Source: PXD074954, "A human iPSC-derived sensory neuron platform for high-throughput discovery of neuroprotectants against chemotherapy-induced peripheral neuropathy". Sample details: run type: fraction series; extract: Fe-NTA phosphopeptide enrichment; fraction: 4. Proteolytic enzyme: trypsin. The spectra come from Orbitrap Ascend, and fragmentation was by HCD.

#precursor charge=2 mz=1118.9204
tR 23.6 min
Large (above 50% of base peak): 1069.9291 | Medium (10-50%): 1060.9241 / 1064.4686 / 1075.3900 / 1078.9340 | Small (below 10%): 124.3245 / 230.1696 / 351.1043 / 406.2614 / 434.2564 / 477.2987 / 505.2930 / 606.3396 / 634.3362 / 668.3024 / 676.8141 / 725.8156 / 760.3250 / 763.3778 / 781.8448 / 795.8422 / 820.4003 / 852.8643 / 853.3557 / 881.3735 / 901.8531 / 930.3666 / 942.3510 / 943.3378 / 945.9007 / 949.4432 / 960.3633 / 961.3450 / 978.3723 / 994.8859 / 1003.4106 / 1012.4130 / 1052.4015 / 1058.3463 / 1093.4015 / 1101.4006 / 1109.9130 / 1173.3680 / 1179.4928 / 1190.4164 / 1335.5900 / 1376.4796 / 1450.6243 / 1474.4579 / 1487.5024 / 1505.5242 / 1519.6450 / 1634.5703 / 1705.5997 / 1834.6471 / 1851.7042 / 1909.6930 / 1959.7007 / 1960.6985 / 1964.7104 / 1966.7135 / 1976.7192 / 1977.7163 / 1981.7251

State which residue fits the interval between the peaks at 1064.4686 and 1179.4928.
The spacing comes out at 115.0242. That corresponds to aspartate (D), residue mass 115.0269.

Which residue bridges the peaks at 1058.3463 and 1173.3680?
Taking the difference yields 115.0217, in agreement with aspartate (D), residue mass 115.0269.

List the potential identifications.
[+304.2071]-EAEEGEDDRDS[+79.9663]ANGEDD
Confidence in the match: 99%

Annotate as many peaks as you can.
406.2614 → a1
434.2564 → b1
477.2987 → a2
505.2930 → b2
606.3396 → a3
634.3362 → b3
668.3024 → b9++
725.8156 → b10++
760.3250 → b11-H3PO4++
763.3778 → b4
795.8422 → b12-H3PO4++
820.4003 → b5
852.8643 → b13-H3PO4++
881.3735 → b14-H3PO4++
901.8531 → b13++
930.3666 → b14++
945.9007 → b15-H3PO4++
949.4432 → b6
960.3633 → y9-H3PO4
994.8859 → b15++
1003.4106 → b16-H3PO4++
1052.4015 → b16++
1058.3463 → y9
1064.4686 → b7
1069.9291 → p-H3PO4++
1075.3900 → y10-H3PO4
1109.9130 → p-H2O++
1173.3680 → y10
1179.4928 → b8
1190.4164 → y11-H3PO4
1335.5900 → b9
1376.4796 → y13-H3PO4
1450.6243 → b10
1474.4579 → y13
1505.5242 → y14-H3PO4
1519.6450 → b11-H3PO4
1634.5703 → y15-H3PO4
1705.5997 → y16-H3PO4

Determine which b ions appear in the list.
b1, b2, b3, b4, b5, b6, b7, b8, b9, b10, b13, b14, b15 and b16.

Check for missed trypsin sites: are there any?
1 missed, following R9.

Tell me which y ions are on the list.
y9, y10 and y13.

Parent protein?
Heterogeneous nuclear ribonucleoproteins C1/C2 (HNRNPC, P07910), residues 289 to 305.